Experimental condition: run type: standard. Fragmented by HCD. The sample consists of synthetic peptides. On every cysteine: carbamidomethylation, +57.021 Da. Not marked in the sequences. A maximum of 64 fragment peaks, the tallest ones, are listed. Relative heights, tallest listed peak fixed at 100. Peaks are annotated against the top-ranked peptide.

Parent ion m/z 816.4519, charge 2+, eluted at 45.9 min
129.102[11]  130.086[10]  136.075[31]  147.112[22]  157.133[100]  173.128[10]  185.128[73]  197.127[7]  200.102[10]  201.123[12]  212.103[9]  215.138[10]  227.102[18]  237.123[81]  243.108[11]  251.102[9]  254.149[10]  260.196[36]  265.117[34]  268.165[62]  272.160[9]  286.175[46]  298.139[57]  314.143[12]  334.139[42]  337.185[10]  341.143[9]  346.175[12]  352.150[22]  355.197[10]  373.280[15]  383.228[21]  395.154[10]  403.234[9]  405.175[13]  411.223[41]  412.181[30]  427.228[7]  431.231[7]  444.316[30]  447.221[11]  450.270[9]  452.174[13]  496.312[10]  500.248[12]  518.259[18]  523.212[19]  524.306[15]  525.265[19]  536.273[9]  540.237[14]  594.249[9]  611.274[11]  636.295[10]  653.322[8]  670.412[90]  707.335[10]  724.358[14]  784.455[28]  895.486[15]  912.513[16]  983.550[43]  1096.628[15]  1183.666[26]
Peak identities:
ion	m/z
y1	147.112
y2	260.196
y3	373.280
y4	444.316
y6	670.412
y7	784.455
y8	912.513
y9	983.550
y10	1096.628
y11	1183.666
b2	185.128
b3	286.175
b5	536.273
y1-H2O	129.102
y1-NH3	130.086
y8-NH3	895.486
b3-H2O	268.165
b4-H2O	431.231
b5-H2O	518.259
a2	157.133
int. SL-CO	173.128
int. IT-H2O	197.127
int. AQ	200.102
int. SL	201.123
int. NP	212.103
int. IT	215.138
int. PE	227.102
int. TY-CO	237.123
int. QN	243.108
int. YS	251.102
int. SLA-H2O	254.149
int. TY	265.117
int. SLA	272.160
int. PEA	298.139
int. AQN	314.143
int. TYS-H2O	334.139
int. NPE	341.143
int. TYS	352.150
int. PEAI	411.223
int. NPEA	412.181
int. LAQN	427.228
int. PEAIL	524.306
immonium Y	136.075
First choice: AITYSLAQNPEAILK - near certain, 99%
PTMs: none; Chemical formula: C74H122N18O23; Error: -2.3 ppm; Backbone bonds with an ion: 12 of 14